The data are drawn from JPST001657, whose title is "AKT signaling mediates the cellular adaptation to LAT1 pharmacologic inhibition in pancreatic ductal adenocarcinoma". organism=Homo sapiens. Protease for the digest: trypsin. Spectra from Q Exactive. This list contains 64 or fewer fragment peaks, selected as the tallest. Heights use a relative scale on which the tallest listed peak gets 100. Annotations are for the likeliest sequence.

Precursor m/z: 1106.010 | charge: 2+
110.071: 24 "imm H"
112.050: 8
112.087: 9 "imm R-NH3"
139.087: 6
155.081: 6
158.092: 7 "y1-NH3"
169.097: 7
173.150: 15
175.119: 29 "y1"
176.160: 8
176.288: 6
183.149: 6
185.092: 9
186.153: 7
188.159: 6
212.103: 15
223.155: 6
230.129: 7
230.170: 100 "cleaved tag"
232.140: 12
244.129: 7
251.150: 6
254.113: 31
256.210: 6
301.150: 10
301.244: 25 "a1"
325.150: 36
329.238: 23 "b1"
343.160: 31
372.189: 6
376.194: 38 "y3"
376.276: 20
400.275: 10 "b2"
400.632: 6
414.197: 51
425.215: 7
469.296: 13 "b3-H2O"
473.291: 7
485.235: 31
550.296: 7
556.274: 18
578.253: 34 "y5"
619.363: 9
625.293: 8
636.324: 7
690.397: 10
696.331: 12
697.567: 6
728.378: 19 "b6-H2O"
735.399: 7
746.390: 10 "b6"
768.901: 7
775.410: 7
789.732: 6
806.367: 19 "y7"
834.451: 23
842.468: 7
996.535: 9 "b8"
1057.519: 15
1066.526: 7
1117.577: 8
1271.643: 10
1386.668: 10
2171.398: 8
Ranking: {"[+229.1629]-VASGSDLHLT[+79.9663]DIDSDSNR": "likely, 80%", "[+229.1629]-VAS[+79.9663]GSDLHLTDIDSDSNR": "unlikely, 10%"}
The peaks do not settle the modification site.
Source protein: Unconventional myosin-XVIIIa (MYO18A, Q92614) | Measured neutral mass: 2210.005 Da